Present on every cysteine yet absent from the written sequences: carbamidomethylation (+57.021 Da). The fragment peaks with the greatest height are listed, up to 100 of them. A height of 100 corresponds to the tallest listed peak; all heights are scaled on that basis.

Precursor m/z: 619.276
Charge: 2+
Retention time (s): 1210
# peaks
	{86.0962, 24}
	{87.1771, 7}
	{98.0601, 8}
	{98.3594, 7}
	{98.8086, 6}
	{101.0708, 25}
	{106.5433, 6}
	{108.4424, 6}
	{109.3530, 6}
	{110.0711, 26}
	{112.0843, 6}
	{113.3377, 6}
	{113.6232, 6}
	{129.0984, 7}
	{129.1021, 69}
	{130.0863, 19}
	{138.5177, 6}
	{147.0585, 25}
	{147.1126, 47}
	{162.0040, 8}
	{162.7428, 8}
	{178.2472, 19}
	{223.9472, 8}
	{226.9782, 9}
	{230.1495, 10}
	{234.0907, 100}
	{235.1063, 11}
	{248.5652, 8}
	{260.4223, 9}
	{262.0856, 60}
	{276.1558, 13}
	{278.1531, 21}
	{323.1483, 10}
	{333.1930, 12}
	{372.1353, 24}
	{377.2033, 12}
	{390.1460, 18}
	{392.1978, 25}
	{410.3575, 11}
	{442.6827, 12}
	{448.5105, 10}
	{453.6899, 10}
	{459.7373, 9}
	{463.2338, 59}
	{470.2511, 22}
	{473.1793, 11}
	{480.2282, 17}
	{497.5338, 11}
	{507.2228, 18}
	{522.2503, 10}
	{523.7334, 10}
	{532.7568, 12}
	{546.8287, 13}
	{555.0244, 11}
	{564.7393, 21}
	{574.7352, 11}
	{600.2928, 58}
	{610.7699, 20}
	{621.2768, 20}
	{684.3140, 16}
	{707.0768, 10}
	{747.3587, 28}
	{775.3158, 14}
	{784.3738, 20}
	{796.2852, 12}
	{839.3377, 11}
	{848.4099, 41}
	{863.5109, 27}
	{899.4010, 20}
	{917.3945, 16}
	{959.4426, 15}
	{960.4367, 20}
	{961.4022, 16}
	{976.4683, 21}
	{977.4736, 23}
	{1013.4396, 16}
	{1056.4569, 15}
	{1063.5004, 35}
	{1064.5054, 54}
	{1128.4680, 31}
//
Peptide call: [Carbamyl]-MSQTFHANMK (0.85); alternatively something unlisted (0.15)
Modified residues: carbamylation on the N-terminus
Monoisotopic mass: 1236.5380 Da
Share of listed intensity explained: 53%
Backbone bonds with an ion: 9 of 9
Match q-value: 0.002
Peaks accounted for: 101.07 (imm(Q)), 110.07 (imm(H)), 129.10 (y1-H2O), 130.09 (y1-NH3), 147.06 (a1), 147.11 (y1), 234.09 (a2), 262.09 (b2), 278.15 (y2), 323.15 (int(HAN)), 372.14 (b3-H2O), 390.15 (b3), 392.20 (y3), 463.23 (y4), 473.18 (b4-H2O), 480.23 (y8-NH3 2+), 600.29 (y5), 610.77 (precursor-NH3 2+), 747.36 (y6), 775.32 (b6), 848.41 (y7), 959.44 (y8-NH3), 976.47 (y8), 977.47 (y8 isotope), 1063.50 (y9)

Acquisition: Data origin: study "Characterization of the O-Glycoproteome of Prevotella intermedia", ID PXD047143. The sample is from Prevotella intermedia ATCC 25611 = DSM 20706. Sample details: strain: ATCC 25611. Proteolysis: trypsin. Analysis was carried out on Orbitrap Fusion Lumos.